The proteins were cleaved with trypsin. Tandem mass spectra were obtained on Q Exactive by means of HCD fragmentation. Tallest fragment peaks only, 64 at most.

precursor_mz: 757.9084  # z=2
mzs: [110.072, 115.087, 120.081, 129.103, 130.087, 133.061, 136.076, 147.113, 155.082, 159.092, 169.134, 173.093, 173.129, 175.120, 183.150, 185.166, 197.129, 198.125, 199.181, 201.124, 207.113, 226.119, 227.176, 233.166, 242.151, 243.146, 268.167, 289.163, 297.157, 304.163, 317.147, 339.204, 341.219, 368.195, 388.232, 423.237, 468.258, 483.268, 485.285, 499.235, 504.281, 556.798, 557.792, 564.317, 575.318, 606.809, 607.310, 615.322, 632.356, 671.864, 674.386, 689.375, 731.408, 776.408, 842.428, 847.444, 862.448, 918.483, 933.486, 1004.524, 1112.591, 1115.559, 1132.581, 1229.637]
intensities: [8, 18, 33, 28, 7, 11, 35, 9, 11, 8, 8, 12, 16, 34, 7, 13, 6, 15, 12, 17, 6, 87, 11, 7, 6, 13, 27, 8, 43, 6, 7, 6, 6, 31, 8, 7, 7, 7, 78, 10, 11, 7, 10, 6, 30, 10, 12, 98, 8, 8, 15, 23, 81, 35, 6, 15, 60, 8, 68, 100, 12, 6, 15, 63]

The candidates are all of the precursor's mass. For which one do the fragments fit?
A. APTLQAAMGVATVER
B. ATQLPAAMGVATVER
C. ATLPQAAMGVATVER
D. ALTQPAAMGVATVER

Final answer: C, ATLPQAAMGVATVER. For the b and y ions, the match counts are 11 for A, 12 for B, 15 for C and 12 for D.

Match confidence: 99%
Ions assigned: 155.082 (b2-H2O) | 173.093 (b2) | 173.129 (int TV-CO) | 175.120 (y1) | 198.125 (int PQ-CO) | 201.124 (int TV) | 226.119 (int PQ) | 268.167 (b3-H2O) | 297.157 (int PQA) | 304.163 (y2) | 339.204 (int LPQ) | 368.195 (int PQAA) | 499.235 (int PQAAM) | 504.281 (y4) | 557.792 (y11-H2O++) | 564.317 (b6-H2O) | 575.318 (y5) | 606.809 (y12-NH3++) | 607.310 (y12-NH3++ isotope) | 615.322 (y12++) | 671.864 (y13++) | 674.386 (y6) | 731.408 (y7) | 862.448 (y8) | 933.486 (y9) | 1004.524 (y10) | 1112.591 (b12) | 1115.559 (y11-NH3) | 1132.581 (y11) | 1229.637 (y12)